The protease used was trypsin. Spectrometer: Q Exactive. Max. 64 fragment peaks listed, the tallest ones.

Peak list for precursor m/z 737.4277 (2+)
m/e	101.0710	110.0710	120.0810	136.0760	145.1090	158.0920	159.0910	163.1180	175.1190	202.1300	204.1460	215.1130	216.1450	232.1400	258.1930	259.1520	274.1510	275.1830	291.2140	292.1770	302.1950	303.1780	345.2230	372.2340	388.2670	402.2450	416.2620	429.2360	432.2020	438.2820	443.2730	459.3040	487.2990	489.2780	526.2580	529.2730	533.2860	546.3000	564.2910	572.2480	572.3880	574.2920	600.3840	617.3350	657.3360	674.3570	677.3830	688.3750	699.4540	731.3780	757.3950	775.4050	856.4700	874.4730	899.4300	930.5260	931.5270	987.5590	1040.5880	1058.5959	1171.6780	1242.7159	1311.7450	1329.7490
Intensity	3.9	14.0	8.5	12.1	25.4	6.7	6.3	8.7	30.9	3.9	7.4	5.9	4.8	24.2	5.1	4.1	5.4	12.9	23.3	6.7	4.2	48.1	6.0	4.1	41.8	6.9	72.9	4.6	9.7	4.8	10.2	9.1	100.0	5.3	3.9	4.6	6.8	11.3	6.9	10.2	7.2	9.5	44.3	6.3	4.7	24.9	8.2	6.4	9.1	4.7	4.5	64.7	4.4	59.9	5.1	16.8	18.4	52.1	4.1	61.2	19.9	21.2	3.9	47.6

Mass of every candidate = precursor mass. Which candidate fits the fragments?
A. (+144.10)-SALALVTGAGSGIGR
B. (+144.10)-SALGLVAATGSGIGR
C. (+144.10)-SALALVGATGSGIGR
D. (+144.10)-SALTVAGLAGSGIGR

Candidate A. The b and y ion matches total 19 for A, 11 for B, 17 for C and 12 for D.

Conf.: very strong
Fragment matches: 175.12: y1, 345.22: y3, 402.25: y4, 489.28: y5, 546.30: y6, 617.34: y7, 674.36: y8, 775.41: y9, 874.47: y10, 987.56: y11, 1058.60: y12, 1171.68: y13, 232.14: b1, 303.18: b2, 416.26: b3, 487.30: b4, 600.38: b5, 699.45: b6, 1242.72: b13, 158.09: y1-NH3, 215.11: y2-NH3, 529.27: y6-NH3, 657.34: y8-NH3, 757.40: y9-H2O, 856.47: y10-H2O, 1040.59: y12-H2O, 204.15: a1, 275.18: a2, 388.27: a3, 459.30: a4, 572.39: a5, 145.11: tag ion